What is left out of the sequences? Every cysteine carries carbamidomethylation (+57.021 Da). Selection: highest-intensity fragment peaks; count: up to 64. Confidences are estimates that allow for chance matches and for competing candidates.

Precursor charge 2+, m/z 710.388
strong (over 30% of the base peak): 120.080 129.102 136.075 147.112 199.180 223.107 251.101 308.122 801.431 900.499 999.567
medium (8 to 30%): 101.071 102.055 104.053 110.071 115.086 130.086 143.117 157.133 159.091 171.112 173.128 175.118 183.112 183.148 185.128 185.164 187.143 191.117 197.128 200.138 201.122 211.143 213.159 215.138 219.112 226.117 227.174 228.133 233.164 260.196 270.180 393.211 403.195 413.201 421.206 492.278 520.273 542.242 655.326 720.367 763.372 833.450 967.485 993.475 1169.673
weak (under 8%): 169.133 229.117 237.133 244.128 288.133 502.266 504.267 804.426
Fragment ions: [(102.055, "Imm-E"), (129.102, "y1-H2O"), (130.086, "y1-NH3"), (136.075, "Imm-Y"), (143.117, "internal GL-CO"), (147.112, "y1"), (169.133, "internal VP-CO"), (171.112, "internal GL"), (173.128, "internal SL-CO"), (183.112, "internal SL-H2O"), (185.164, "internal LV-CO"), (197.128, "internal VP"), (201.122, "internal SL"), (213.159, "internal LV"), (223.107, "a2"), (229.117, "internal LD"), (251.101, "b2"), (260.196, "y2"), (270.180, "internal GLV"), (308.122, "b3"), (393.211, "a4"), (403.195, "b4-H2O"), (413.201, "internal PSLD"), (421.206, "b4"), (492.278, "a5"), (502.266, "b5-H2O"), (504.267, "y4"), (520.273, "b5"), (542.242, "internal PSLDE"), (655.326, "internal PSLDEL"), (801.431, "y7"), (900.499, "y8"), (999.567, "y9"), (1169.673, "y11")]
Peptide matches:
  SYGLVVPSLDELK (0.99)
Molecular formula: C65H106N14O21; Theoretical neutral mass: 1418.7657 Da; Protein's organism: Sparus aurata; Precursor neutral mass: 1418.761 Da; Residues whose order the peaks leave open: S1-Y2, P7-L9, D10-E11

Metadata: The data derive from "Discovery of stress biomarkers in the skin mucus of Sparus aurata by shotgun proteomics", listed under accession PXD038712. In terms of species, the sample is from Sparus aurata. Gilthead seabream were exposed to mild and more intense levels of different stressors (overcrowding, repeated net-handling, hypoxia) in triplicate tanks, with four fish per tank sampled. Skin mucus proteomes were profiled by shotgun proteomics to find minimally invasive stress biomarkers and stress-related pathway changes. Digested with trypsin. Spectra from Q Exactive.